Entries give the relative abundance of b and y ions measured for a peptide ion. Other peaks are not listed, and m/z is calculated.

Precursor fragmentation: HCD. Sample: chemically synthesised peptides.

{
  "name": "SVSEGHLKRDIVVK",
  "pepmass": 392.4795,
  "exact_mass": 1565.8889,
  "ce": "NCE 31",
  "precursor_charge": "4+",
  "peak_list": [[147.113, 59, "y1"], [187.108, 33, "b2"], [246.181, 27, "y2"], [345.250, 4, "y3"], [365.235, 3, "y6++"], [369.905, 7, "y9+++"], [388.912, 28, "y10+++"], [429.282, 10, "y7++"], [431.926, 8, "y11+++"], [458.334, 8, "y4"], [460.937, 80, "y12+++"], [485.824, 19, "y8++"], [582.864, 100, "y10++"], [647.385, 19, "y11++"], [690.902, 19, "y12++"], [729.462, 3, "y6"], [857.557, 6, "y7"], [970.641, 7, "y8"]]
}

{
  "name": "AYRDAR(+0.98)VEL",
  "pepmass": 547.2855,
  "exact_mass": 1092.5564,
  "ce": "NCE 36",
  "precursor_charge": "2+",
  "peak_list": [[132.102, 100, "y1"], [235.108, 7, "b2"], [261.145, 15, "y2"], [360.213, 3, "y3"], [367.683, 21, "b6++"], [391.209, 18, "b3"], [506.236, 27, "b4"], [577.273, 43, "b5"], [734.358, 90, "b6"], [833.426, 38, "b7"], [859.463, 3, "y7"], [962.469, 16, "b8"]]
}

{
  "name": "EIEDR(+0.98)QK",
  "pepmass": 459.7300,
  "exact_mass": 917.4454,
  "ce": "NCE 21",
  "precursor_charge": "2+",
  "peak_list": [[147.113, 22, "y1"], [243.134, 16, "b2"], [275.171, 18, "y2"], [338.667, 16, "y5++"], [432.257, 18, "y3"], [547.283, 100, "y4"], [676.326, 67, "y5"]]
}

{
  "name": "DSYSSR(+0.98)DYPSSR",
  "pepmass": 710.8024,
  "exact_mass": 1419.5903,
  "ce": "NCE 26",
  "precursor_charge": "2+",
  "peak_list": [[175.119, 3, "y1"], [203.066, 8, "b2"], [262.151, 4, "y2"], [349.183, 8, "y3"], [366.130, 14, "b3"], [441.209, 2, "y7++"], [446.236, 100, "y4"], [453.162, 18, "b4"], [484.725, 4, "y8++"], [528.241, 6, "y9++"], [540.194, 3, "b5"], [609.299, 34, "y5"], [609.773, 17, "y10++"], [697.279, 3, "b6"], [724.326, 49, "y6"], [812.306, 4, "b7"], [881.411, 16, "y7"], [968.443, 28, "y8"], [975.369, 4, "b8"], [1055.475, 35, "y9"], [1218.539, 2, "y10"]]
}

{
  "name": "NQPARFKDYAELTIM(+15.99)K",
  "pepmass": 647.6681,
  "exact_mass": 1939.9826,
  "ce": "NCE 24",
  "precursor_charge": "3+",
  "peak_list": [[147.113, 1, "y1"], [243.109, 29, "b2"], [294.148, 3, "y2"], [407.232, 1, "y3"], [421.735, 1, "b7++"], [479.249, 6, "b8++"], [508.280, 4, "y4"], [560.780, 3, "b9++"], [567.300, 7, "b5"], [596.299, 4, "b10++"], [621.364, 4, "y5"], [660.820, 3, "b11++"], [717.362, 2, "b12++"], [750.407, 5, "y6"], [767.886, 2, "b13++"], [801.421, 2, "y13++"], [821.444, 4, "y7"], [824.428, 3, "b14++"], [842.463, 2, "b7"], [849.948, 100, "y14++"], [897.946, 3, "b15++"], [984.507, 3, "y8"], [1099.534, 3, "y9"]]
}

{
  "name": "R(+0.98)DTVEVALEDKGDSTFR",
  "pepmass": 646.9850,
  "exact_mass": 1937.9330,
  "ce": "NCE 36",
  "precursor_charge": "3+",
  "peak_list": [[175.119, 24, "y1"], [273.119, 5, "b2"], [313.151, 3, "y5++"], [322.187, 7, "y2"], [374.167, 3, "b3"], [405.709, 18, "y7++"], [423.235, 5, "y3"], [463.222, 19, "y8++"], [510.267, 68, "y4"], [527.744, 23, "y9++"], [584.286, 49, "y10++"], [619.804, 88, "y11++"], [625.294, 16, "y5"], [669.338, 60, "y12++"], [682.315, 100, "y6"], [733.860, 90, "y13++"], [783.394, 26, "y14++"], [810.410, 58, "y7"], [833.918, 17, "y15++"], [882.918, 2, "b16++"], [891.431, 8, "y16++"], [925.437, 59, "y8"], [1054.480, 66, "y9"], [1167.564, 34, "y10"], [1238.601, 38, "y11"], [1337.670, 8, "y12"], [1466.712, 5, "y13"]]
}

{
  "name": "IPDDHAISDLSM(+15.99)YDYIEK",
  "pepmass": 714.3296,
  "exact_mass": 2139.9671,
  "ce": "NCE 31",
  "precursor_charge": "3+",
  "peak_list": [[147.113, 27, "y1"], [211.144, 7, "b2"], [276.155, 29, "y2"], [289.632, 3, "b5++"], [325.151, 13, "b6++"], [381.693, 7, "b7++"], [389.239, 17, "y3"], [482.722, 63, "b9++"], [489.218, 11, "y7++"], [532.734, 12, "y8++"], [552.303, 34, "y4"], [578.257, 14, "b5"], [582.780, 4, "b11++"], [649.294, 62, "b6"], [656.298, 2, "b12++"], [667.330, 42, "y5"], [762.378, 30, "b7"], [795.343, 7, "b14++"], [830.393, 100, "y6"], [849.410, 7, "b8"], [964.437, 89, "b9"], [965.922, 4, "y16++"], [977.428, 46, "y7"], [1014.449, 14, "y17++"], [1064.460, 57, "y8"], [1077.521, 26, "b10"], [1164.553, 7, "b11"], [1177.545, 3, "y9"], [1379.604, 15, "y11"]]
}

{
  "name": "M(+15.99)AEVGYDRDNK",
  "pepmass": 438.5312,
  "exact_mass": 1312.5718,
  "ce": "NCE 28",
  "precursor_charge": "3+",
  "peak_list": [[147.113, 22, "y1"], [219.080, 29, "b2"], [261.156, 100, "y2"], [266.646, 11, "y4++"], [348.122, 15, "b3"], [376.183, 3, "y3"], [405.691, 4, "y6++"], [434.201, 95, "y7++"], [483.736, 57, "y8++"], [532.284, 11, "y4"], [548.257, 20, "y9++"], [583.775, 29, "y10++"], [647.311, 21, "y5"], [810.374, 9, "y6"], [867.396, 60, "y7"], [966.464, 11, "y8"]]
}

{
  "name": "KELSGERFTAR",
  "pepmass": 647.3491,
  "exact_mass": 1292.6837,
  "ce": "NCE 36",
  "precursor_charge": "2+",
  "peak_list": [[175.119, 73, "y1"], [246.156, 16, "y2"], [258.145, 31, "b2"], [347.204, 27, "y3"], [371.229, 24, "b3"], [494.272, 49, "y4"], [779.416, 6, "y6"], [800.426, 4, "b7"], [836.437, 41, "y7"], [923.469, 86, "y8"], [1036.553, 100, "y9"], [1165.596, 45, "y10"]]
}

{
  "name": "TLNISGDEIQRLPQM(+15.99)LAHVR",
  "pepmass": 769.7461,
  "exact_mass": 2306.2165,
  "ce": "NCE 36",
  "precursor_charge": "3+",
  "peak_list": [[175.119, 29, "y1"], [215.139, 73, "b2"], [274.187, 2, "y2"], [329.182, 65, "b3"], [411.246, 3, "y3"], [442.266, 5, "b4"], [482.283, 6, "y4"], [484.261, 3, "y8++"], [595.367, 2, "y5"], [618.853, 5, "y10++"], [682.883, 8, "y11++"], [739.425, 11, "y12++"], [803.946, 25, "y13++"], [861.459, 8, "y14++"], [889.970, 41, "y15++"], [933.486, 100, "y16++"], [967.514, 13, "y8"], [990.028, 14, "y17++"], [1047.050, 43, "y18++"]]
}

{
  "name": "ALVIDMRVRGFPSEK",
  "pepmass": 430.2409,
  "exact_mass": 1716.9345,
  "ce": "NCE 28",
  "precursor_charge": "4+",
  "peak_list": [[147.113, 10, "y1"], [185.128, 11, "b2"], [284.197, 1, "b3"], [402.885, 25, "y10+++"], [441.228, 3, "y11+++"], [460.240, 1, "y4"], [478.922, 17, "y12+++"], [511.945, 100, "y13+++"], [538.304, 1, "y9++"], [549.640, 19, "y14+++"], [603.824, 11, "y10++"], [661.338, 8, "y11++"], [717.880, 8, "y12++"], [767.414, 1, "y13++"]]
}

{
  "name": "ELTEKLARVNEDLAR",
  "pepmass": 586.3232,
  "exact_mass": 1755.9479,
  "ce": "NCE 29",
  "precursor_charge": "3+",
  "peak_list": [[175.119, 8, "y1"], [243.134, 12, "b2"], [344.182, 2, "b3"], [359.240, 15, "y3"], [474.267, 3, "y4"], [486.765, 3, "y8++"], [522.283, 24, "y9++"], [578.825, 49, "y10++"], [642.873, 49, "y11++"], [699.865, 7, "b12++"], [707.394, 45, "y12++"], [717.353, 3, "y6"], [757.918, 100, "y13++"], [816.421, 3, "y7"]]
}